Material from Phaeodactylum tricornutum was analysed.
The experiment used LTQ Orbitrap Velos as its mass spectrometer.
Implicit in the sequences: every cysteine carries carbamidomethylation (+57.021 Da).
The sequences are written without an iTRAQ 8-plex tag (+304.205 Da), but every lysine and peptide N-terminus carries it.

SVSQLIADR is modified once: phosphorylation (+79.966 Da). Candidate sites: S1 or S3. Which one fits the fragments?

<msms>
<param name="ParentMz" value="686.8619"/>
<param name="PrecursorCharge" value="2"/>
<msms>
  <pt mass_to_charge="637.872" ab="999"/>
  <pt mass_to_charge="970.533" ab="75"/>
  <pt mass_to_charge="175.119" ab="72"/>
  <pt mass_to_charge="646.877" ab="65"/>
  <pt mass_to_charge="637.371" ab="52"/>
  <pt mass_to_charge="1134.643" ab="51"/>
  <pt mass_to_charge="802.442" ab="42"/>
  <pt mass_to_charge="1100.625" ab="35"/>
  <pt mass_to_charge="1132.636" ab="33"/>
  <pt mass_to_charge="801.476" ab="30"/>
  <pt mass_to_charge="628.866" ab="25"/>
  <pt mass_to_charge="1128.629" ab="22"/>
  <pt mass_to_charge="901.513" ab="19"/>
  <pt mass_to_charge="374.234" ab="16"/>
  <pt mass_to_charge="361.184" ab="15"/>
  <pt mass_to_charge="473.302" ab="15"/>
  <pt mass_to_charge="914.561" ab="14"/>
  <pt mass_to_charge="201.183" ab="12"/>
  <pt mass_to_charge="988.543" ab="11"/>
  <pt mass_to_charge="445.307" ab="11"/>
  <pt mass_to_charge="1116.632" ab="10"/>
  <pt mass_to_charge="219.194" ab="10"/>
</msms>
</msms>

The modification sits at S1, so the peptide is S(+79.97)VSQLIADR. y7 at 802.442 and y8 at 901.513 will fit S1 but will not fit S3.

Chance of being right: 99%
Matched peaks: y1 at 175.119; y3 at 361.184; b2-H3PO4 at 473.302; precursor-H3PO4^2+ at 637.872; b5-H3PO4 at 801.476; y7 at 802.442; y8 at 901.513; b6-H3PO4 at 914.561; b8-H3PO4 at 1100.625